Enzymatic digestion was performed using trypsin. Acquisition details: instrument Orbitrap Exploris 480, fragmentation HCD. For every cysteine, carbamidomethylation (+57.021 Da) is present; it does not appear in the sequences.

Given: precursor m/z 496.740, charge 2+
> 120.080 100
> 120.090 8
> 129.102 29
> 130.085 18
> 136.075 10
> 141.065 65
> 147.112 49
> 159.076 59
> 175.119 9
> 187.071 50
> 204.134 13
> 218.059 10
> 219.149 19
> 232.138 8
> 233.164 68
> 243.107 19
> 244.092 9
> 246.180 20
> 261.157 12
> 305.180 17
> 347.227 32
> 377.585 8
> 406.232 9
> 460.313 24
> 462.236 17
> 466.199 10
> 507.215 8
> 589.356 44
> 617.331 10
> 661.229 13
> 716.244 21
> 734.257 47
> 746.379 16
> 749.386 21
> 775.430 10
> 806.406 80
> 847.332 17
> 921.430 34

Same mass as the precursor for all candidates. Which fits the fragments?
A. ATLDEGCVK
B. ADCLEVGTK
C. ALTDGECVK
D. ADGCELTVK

Answer: D
Number of matched b and y ions: 3 for A, 5 for B, 3 for C and 10 for D.

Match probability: 0.99
Ion assignments:
147.112: y1
246.180: y2
347.227: y3
460.313: y4
589.356: y5
749.386: y6
806.406: y7
921.430: y8
187.071: b2
244.092: b3
129.102: y1-H2O
130.085: y1-NH3
159.076: a2
218.059: GC internal